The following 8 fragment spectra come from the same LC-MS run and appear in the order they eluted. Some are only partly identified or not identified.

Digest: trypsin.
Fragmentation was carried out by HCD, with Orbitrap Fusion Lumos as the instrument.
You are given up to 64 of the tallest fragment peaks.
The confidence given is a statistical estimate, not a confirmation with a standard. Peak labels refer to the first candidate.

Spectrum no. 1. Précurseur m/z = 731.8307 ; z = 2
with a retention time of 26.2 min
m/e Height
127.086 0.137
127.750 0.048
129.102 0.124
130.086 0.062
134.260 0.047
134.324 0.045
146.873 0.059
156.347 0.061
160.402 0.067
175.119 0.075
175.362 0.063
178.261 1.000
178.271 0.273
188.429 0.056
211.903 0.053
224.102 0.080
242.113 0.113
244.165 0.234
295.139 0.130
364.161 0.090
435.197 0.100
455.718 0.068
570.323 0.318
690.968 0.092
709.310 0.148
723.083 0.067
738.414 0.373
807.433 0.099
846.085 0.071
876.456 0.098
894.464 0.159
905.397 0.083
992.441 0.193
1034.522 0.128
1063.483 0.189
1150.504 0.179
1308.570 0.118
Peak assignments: y2 (244.165), y6 (570.323), y8 (738.414), y9 (905.397), y10 (992.441), y11 (1063.483), y12 (1150.504), y14 (1308.570), b3 (242.113), y1-H2O (129.102), y1-NH3 (130.086), y9-H3PO4 (807.433), y10-H3PO4 (894.464), b3-H2O (224.102), b4-H2O (295.139), a2 (127.086)
Peptide candidates:
1) GPSASASS[Phospho]PAPASAPK	98%

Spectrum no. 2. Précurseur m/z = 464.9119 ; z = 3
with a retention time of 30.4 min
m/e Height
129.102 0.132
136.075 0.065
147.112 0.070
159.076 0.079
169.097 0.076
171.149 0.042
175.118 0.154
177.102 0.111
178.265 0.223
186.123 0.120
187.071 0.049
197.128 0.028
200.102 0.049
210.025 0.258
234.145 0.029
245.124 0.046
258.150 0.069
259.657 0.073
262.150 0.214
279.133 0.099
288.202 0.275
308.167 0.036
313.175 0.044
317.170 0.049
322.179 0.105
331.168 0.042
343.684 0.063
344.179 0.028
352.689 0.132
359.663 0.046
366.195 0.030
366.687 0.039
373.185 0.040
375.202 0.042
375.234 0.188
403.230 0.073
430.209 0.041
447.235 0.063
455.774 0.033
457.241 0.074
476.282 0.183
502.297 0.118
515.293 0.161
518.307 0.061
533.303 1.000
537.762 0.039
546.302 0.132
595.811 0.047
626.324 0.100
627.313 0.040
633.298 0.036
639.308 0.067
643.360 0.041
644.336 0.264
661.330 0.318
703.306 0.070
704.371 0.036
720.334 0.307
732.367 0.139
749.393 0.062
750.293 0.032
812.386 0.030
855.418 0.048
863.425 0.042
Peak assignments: y1 (175.118), y2 (262.150), y3 (375.234), y4 (476.282), y5 (533.303), b4 (447.235), b5 (546.302), b6 (661.330), b6^2 (331.168), b7 (732.367), b7^2 (366.687), y2-NH3 (245.124), y5-H2O (515.293), y5-H2O^2 (258.150), y6-NH3 (644.336), y6-H2O^2 (322.179), b3-NH3 (373.185), b4-NH3 (430.209), a5 (518.307), a7 (704.371), int. GT (159.076), int. KG (186.123), int. DA (187.071), int. AQ (200.102)
Peptide candidates:
1) [Carbamidomethyl]-GFKGVDAQGTLSR	40%
2) GFK[Carbamidomethyl]GVDAQGTLSR	35%

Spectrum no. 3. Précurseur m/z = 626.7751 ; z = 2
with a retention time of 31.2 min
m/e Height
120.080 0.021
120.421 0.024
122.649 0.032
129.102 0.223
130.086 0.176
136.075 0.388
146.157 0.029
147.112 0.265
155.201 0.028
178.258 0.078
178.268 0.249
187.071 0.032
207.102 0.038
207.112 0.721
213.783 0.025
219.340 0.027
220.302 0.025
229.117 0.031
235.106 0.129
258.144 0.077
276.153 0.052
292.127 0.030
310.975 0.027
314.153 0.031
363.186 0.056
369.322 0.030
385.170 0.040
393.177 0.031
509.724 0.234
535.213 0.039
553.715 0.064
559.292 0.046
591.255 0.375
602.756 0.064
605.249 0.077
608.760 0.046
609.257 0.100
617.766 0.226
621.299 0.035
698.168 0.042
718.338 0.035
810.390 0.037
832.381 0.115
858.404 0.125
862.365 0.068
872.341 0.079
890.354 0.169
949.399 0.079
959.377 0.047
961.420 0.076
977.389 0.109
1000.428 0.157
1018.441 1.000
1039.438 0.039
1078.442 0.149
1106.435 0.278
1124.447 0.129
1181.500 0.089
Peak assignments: none
Peptide candidates: not identified

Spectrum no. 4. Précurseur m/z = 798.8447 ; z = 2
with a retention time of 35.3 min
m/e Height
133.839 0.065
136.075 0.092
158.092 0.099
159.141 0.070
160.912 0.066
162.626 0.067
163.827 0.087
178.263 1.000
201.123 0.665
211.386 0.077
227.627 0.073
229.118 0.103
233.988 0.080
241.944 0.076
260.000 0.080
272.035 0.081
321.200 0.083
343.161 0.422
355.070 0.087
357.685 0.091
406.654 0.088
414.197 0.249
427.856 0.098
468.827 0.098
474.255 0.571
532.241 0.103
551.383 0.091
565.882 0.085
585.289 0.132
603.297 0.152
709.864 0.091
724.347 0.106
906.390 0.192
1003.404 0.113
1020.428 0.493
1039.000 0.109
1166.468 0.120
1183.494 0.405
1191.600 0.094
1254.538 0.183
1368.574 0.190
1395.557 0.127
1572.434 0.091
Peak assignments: y4 (474.255), y5 (603.297), y7 (906.390), y8 (1020.428), y9 (1183.494), y10 (1254.538), y11 (1368.574), b2 (229.118), b3 (343.161), b4 (414.197), y5-H2O (585.289), y8-NH3 (1003.404), y9-NH3 (1166.468), a2 (201.123), Y immonium (136.075)
Peptide candidates:
1) DINAYNC[Carbamidomethyl]E[Methyl]EPTEK	90%

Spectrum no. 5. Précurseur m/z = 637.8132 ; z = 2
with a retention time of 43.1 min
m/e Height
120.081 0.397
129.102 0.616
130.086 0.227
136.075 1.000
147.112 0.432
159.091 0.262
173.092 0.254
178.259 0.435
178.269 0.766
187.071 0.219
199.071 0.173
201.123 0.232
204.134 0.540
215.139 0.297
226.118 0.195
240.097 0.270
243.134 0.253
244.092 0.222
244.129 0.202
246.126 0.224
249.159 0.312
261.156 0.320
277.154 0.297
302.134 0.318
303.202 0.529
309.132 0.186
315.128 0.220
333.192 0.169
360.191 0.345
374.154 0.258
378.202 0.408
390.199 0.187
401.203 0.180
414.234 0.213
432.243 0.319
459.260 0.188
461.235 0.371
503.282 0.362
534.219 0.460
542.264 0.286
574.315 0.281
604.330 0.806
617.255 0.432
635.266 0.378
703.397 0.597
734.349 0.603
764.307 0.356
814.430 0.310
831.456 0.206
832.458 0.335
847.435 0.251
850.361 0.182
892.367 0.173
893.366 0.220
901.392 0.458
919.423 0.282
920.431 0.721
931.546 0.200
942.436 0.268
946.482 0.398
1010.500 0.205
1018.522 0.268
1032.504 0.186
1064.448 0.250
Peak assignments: y1 (147.112), y2 (204.134), y3 (303.202), y4 (432.243), y5 (503.282), y6 (604.330), y7 (703.397), y8 (831.456), y9 (946.482), y1-H2O (129.102), y1-NH3 (130.086), y4-H2O (414.234), y8-NH3 (814.430), b2-H2O (240.097), int. TAE (302.134), int. QAD (315.128), int. VTAE (401.203)
Peptide candidates:
1) EQADQVTAEVGK	99%

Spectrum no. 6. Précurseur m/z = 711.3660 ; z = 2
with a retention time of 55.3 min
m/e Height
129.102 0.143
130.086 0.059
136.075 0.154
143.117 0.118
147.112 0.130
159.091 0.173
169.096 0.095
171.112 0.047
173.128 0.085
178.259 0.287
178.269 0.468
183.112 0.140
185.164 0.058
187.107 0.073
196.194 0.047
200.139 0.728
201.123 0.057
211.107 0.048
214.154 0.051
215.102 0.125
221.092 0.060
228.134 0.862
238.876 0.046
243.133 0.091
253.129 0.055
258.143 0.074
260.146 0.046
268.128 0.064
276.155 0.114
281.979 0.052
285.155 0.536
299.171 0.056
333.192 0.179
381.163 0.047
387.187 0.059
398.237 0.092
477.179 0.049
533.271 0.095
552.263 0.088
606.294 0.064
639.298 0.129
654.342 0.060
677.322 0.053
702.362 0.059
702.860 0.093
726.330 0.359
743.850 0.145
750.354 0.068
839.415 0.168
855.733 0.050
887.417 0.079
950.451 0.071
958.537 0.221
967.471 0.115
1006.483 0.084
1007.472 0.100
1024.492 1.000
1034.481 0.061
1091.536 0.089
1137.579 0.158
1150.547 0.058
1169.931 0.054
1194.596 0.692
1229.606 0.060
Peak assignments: none
Peptide candidates: not identified

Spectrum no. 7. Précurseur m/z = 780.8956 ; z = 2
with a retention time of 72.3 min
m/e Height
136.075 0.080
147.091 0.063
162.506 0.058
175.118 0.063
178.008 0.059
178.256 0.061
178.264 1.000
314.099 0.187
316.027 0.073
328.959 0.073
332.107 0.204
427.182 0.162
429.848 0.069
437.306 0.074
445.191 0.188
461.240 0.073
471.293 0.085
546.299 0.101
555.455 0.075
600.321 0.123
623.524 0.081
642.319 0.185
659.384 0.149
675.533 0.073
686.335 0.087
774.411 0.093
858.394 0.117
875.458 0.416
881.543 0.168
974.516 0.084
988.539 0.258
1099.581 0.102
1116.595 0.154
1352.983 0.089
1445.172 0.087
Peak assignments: y1 (175.118), y6 (546.299), y7 (659.384), y8 (774.411), y9 (875.458), y10 (988.539), y11 (1116.595), b3 (332.107), b4 (445.191), b6 (686.335), y11-NH3 (1099.581), b3-H2O (314.099), b4-H2O (427.182)
Peptide candidates:
1) [Formyl]-SDTLQITDLGVSGAR	75%
2) S[Formyl]DTLQITDLGVSGAR	10%

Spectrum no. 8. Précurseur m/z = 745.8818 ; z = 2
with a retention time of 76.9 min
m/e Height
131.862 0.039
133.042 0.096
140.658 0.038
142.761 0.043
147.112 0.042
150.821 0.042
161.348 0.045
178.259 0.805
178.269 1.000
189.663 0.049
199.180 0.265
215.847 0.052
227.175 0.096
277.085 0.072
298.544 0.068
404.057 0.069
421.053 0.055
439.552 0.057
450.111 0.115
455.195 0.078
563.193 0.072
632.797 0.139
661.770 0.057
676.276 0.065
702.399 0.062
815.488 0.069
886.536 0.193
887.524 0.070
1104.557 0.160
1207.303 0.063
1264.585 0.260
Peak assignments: none
Peptide candidates: no peptide assigned